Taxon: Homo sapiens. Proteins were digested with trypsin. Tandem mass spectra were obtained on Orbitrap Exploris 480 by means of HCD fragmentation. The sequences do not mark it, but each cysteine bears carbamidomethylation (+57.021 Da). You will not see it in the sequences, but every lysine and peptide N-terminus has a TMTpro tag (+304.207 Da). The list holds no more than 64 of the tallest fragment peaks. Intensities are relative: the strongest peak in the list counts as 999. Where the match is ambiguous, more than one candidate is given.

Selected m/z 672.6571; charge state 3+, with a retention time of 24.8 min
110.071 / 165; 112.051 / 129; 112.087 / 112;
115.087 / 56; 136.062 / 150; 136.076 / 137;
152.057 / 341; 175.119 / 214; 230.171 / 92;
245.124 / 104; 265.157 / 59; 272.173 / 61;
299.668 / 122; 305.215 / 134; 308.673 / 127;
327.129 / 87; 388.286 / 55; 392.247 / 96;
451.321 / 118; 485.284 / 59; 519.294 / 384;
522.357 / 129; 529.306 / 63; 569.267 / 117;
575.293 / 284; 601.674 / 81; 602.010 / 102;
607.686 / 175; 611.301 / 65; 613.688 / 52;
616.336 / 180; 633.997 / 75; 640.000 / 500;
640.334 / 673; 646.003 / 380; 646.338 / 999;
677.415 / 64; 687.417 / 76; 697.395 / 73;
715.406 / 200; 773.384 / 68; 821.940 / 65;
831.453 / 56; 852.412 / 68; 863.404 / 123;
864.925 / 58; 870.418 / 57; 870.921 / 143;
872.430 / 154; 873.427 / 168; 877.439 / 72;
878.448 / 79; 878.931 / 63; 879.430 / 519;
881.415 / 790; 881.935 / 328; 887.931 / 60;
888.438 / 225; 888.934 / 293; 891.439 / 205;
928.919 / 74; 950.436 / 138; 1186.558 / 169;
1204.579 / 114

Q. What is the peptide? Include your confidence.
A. SHSVPRS(ph)PSQGSYSR
Assignment confidence: 0.99

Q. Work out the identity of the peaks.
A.
- 175.119: y1 +R
- 569.267: y5
- 881.415: y8 +PSQ
- 392.247: b1 +S
- 529.306: b2 +H
- 265.157: b2 2+
- 616.336: b3 +S
- 308.673: b3 2+
- 715.406: b4 +V
- 245.124: y2-NH3
- 863.404: y8-H2O
- 950.436: y9-H3PO4
- 299.668: b3-H2O 2+
- 697.395: b4-H2O
- 519.294: b7-H3PO4 2+
- 640.000: precursor-H3PO4 3+
- 110.071: H immonium
- 112.087: R-NH3 immonium
- 136.076: Y immonium
- 305.215: whole tag
- 640.334: precursor-H3PO4 3+ iso1